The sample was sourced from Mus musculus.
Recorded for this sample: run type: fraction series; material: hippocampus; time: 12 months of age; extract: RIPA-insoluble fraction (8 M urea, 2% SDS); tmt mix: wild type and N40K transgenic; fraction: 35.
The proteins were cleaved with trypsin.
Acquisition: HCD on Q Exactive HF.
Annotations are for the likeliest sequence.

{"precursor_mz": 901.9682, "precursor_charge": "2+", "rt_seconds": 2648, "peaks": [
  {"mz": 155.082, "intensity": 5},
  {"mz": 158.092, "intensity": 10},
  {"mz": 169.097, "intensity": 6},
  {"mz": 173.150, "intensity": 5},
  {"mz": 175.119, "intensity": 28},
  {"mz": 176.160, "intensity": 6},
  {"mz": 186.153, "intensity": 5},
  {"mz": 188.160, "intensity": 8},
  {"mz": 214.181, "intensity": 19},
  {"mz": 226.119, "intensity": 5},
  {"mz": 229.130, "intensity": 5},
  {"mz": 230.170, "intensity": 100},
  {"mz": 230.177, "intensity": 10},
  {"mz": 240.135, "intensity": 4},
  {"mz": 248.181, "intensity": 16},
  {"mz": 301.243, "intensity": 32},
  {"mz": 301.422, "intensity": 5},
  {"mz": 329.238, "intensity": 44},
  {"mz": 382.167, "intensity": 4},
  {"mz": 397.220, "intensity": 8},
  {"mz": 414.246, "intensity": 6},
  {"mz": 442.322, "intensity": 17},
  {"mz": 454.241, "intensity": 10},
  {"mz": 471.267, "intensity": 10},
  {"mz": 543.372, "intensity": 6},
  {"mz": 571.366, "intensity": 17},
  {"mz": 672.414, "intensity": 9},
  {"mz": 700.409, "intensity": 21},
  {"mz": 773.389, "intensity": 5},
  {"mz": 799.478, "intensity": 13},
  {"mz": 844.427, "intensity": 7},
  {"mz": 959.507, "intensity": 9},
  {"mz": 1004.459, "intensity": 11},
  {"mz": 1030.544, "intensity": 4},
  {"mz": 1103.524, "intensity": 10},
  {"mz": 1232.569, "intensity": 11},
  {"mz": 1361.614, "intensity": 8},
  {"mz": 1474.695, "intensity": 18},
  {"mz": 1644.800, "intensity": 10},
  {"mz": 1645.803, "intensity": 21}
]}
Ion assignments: 175.119 -> y1 +R, 414.246 -> y4 +PAA, 471.267 -> y5 +G, 773.389 -> y8 +SSQ, 844.427 -> y9 +A, 1004.459 -> y10 +C(cam), 1103.524 -> y11 +V, 1232.569 -> y12 +E, 1361.614 -> y13 +E, 1474.695 -> y14 +L, 329.238 -> b1 +(tmt)-V, 442.322 -> b2 +L, 571.366 -> b3 +E, 700.409 -> b4 +E, 799.478 -> b5 +V, 959.507 -> b6 +C(cam), 1030.544 -> b7 +A, 158.092 -> y1-NH3, 229.130 -> y2-NH3, 397.220 -> y4-NH3, 454.241 -> y5-NH3, 301.243 -> a1, 543.372 -> a3, 672.414 -> a4, 155.082 -> internal GP, 169.097 -> internal PA, 226.119 -> internal GPA, 240.135 -> internal PAA, 230.170 -> whole tag
Call: (tmt)-VLEEVC(cam)ASSQGPAAR
Est. probability: 99%
Could also be: nothing close
Elemental formula: C72[13C]4H128N21[15N]O26S; Monoisotopic mass: 1801.9195 Da; Error: +1.3 ppm; Cleavages seen: 10 of 14; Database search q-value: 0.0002; Protein: RRP12-like protein (Rrp12, Q6P5B0); Species: Mus musculus